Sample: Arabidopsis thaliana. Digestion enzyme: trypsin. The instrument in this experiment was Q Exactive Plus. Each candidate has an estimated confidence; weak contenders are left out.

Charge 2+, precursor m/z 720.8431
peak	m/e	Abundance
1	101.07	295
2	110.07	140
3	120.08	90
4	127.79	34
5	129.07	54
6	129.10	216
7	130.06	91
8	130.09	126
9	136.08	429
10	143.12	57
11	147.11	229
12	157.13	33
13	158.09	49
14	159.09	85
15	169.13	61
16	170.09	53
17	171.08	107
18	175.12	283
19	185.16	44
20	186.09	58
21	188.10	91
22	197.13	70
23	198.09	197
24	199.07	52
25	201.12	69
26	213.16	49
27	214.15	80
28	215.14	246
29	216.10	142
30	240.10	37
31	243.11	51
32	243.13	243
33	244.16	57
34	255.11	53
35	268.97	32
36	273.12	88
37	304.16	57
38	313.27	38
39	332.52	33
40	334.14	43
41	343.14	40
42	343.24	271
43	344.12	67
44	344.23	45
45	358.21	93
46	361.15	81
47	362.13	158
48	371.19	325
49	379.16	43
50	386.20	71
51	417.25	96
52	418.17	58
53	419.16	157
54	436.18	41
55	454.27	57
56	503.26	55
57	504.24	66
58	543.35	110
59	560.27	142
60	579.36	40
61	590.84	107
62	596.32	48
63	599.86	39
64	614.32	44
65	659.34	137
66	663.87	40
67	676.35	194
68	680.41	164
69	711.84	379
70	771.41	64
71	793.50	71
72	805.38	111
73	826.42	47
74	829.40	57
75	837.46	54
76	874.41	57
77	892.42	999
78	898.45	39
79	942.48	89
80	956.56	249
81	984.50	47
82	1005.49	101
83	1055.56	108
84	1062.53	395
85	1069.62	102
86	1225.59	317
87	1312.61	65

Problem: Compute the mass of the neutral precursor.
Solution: 1439.672 Da, i.e. (m/z − 1.00728) × 2.

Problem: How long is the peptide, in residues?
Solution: 12 residues in total.

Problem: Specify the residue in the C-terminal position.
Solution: Arginine, symbol R.

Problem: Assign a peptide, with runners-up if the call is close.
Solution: QSYGISEQMLER (prob. 99%)

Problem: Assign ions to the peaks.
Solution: y1 175.12, y2 304.16, y3 417.25, y5 676.35, y6 805.38, y7 892.42, y8 1005.49, y8++ 503.26, y9 1062.53, y10 1225.59, y11 1312.61, b2 216.10, b3 379.16, b4 436.18, y1-NH3 158.09, y7-H2O 874.41, b2-H2O 198.09, b2-NH3 199.07, b3-H2O 361.15, b3-NH3 362.13, b4-H2O 418.17, b4-NH3 419.16, a1 101.07, a2 188.10, precursor-H2O++ 711.84, int. IS 201.12, Imm-Y 136.08
Apparently also in the isolation window: LEQIYLHSLPVK, charge 2, m/z 720.42; its peaks: y1 147.11, b2 243.13, y3 343.24, b3 371.19, y5 543.35, y6 680.41, y7 793.50, y8 956.56